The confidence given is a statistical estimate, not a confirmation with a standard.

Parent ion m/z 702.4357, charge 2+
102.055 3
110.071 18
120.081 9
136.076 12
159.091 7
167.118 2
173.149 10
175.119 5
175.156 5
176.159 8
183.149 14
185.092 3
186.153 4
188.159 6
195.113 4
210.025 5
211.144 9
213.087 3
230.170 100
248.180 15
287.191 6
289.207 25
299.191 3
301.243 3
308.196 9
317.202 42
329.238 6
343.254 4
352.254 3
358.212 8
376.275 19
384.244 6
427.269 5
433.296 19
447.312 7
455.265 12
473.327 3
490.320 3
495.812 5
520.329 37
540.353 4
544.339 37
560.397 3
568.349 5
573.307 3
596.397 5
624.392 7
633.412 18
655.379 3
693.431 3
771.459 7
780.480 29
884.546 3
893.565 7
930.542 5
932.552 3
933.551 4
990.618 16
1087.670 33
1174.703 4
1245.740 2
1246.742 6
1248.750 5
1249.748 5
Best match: [TMT6plex]-SPPIFLSGK[TMT6plex] (almost certain, 99%)
PTMs: a TMT 6/10/11-plex tag on the N-terminus and a TMT 6/10/11-plex tag on K9
Formula: C61[13C]8H112N12[15N]2O16
Theoretical neutral mass: 1402.8590 Da
Share of listed intensity explained: 71%
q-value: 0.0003
Fragment annotation:
102.055 3 none
110.071 18 none
120.081 9 imm(F)
136.076 12 none
159.091 7 none
167.118 2 int(PP-CO)
173.149 10 none
175.119 5 none
175.156 5 none
176.159 8 none
183.149 14 int(PI-CO)
185.092 3 none
186.153 4 none
188.159 6 none
195.113 4 int(PP)
210.025 5 none
211.144 9 int(PI)
213.087 3 none
230.170 100 whole tag
248.180 15 none
287.191 6 none
289.207 25 a1
299.191 3 none
301.243 3 none
308.196 9 int(PPI)
317.202 42 b1
329.238 6 none
343.254 4 none
352.254 3 none
358.212 8 int(PIF)
376.275 19 y1
384.244 6 none
427.269 5 none
433.296 19 y2
447.312 7 none
455.265 12 int(PPIF)
473.327 3 none
490.320 3 none
495.812 5 y7²⁺
520.329 37 y3
540.353 4 none
544.339 37 y8²⁺
560.397 3 none
568.349 5 int(PPIFL)
573.307 3 none
596.397 5 a4
624.392 7 b4
633.412 18 y4
655.379 3 int(PPIFLS)
693.431 3 precursor-H2O²⁺
771.459 7 b5
780.480 29 y5
884.546 3 b6
893.565 7 y6
930.542 5 none
932.552 3 none
933.551 4 none
990.618 16 y7
1087.670 33 y8
1174.703 4 none
1245.740 2 none
1246.742 6 none
1248.750 5 none
1249.748 5 none

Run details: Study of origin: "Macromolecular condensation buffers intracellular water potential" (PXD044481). Sample origin: Mus musculus. Sample conditions: material: primary lung fibroblasts; tmt channels: control, hypoosmotic, hyperosmotic, low temperature, high temperature (duplicates) mixed in one run. The enzyme used for digestion was trypsin. Spectra were recorded on Q Exactive using HCD fragmentation.